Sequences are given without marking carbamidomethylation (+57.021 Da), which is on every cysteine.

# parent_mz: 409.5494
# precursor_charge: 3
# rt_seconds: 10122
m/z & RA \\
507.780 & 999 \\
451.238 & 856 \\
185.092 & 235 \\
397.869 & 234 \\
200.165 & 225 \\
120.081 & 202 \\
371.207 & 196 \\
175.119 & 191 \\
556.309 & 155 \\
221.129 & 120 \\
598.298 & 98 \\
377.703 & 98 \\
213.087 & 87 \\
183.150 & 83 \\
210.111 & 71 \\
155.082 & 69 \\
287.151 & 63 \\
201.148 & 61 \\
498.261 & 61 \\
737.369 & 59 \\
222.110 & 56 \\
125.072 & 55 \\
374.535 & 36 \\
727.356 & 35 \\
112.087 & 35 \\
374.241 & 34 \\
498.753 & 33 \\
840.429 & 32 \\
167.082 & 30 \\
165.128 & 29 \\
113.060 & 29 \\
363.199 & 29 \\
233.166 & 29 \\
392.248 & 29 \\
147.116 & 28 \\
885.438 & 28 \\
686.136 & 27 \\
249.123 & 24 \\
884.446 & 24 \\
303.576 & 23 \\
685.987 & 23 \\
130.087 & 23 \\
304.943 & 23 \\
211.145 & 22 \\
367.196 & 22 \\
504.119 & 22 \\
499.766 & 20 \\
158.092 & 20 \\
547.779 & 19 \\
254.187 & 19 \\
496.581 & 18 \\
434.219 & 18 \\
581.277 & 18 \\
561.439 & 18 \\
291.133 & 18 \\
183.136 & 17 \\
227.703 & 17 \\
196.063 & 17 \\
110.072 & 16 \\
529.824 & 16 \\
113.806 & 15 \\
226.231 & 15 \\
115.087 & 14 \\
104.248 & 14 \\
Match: DPLFRFFER (very strong)
Mass error: +1.6 ppm | Explained intensity: 48% | Protein: Cytoplasmic dynein 1 heavy chain 1 (DYNC1H1, Q14204) | Residues: 4407-4415 | Organism: Homo sapiens | Stretches of unproven order: L3-F4, F6-E8
Marked peaks: imm R-NH3 = 112.087, imm F = 120.081, y1-NH3 = 158.092, y1 = 175.119, int PL-CO = 183.150, a2 = 185.092, int PL = 211.145, b2 = 213.087, y8 3+ = 371.207, y5 2+ = 377.703, y7 2+ = 507.780, y8 2+ = 556.309, y4-NH3 = 581.277, y4 = 598.298, y5-NH3 = 737.369, y6-NH3 = 884.446

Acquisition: The sample was obtained from Homo sapiens. Experimental condition: method: Q Exactive, LC-MS/MS. Protease for the digest: trypsin. Ion dissociation was performed by HCD.